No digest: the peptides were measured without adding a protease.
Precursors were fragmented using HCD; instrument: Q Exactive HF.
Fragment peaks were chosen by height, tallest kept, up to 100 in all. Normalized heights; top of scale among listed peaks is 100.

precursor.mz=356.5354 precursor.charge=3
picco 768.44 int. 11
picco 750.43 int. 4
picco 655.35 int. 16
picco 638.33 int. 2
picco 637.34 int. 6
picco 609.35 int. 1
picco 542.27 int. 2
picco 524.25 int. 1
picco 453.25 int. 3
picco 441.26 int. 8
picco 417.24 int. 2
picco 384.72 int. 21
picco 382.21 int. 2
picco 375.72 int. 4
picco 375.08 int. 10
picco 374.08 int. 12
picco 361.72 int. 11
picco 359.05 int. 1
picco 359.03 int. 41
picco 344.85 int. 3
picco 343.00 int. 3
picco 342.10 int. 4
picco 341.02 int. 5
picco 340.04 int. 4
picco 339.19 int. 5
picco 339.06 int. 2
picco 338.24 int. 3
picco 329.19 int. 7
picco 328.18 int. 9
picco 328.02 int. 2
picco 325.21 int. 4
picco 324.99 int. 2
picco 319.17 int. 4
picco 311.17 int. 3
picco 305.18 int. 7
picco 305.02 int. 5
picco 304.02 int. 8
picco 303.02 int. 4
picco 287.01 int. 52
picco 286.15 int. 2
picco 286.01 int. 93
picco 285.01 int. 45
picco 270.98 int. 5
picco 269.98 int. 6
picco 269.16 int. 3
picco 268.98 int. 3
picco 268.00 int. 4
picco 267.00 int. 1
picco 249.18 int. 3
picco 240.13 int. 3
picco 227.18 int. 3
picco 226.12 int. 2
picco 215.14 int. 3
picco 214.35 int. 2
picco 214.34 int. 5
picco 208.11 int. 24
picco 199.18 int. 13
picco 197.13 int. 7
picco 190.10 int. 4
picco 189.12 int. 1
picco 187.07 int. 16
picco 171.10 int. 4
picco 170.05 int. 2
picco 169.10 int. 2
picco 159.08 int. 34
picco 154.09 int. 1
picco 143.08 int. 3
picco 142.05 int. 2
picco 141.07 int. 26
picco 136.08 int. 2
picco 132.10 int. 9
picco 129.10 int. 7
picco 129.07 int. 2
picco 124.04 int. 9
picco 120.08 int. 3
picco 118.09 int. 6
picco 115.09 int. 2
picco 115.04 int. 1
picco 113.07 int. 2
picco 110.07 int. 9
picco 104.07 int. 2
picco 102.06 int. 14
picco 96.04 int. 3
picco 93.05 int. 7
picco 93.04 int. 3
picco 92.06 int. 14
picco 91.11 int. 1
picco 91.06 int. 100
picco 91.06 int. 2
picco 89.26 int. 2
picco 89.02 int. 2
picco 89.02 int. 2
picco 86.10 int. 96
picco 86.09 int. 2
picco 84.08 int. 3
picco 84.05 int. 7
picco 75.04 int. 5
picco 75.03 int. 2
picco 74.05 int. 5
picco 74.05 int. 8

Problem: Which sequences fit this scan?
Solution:
1. GEILTREHI (0.99)

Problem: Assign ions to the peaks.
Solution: 84.05 (imm(E-H2O)) | 86.10 (imm(L/I)) | 102.06 (imm(E)) | 110.07 (imm(H)) | 132.10 (y1) | 159.08 (a2) | 187.07 (b2) | 269.16 (y2) | 319.17 (y5-H2O++) | 328.18 (y5++) | 375.72 (y6-H2O++) | 384.72 (y6++) | 441.26 (y7++) | 524.25 (int. TREH) | 637.34 (y5-H2O) | 638.33 (y5-NH3) | 655.35 (y5) | 750.43 (y6-H2O) | 768.44 (y6)

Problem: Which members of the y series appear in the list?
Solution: y1, y2, y5, y6 and y7.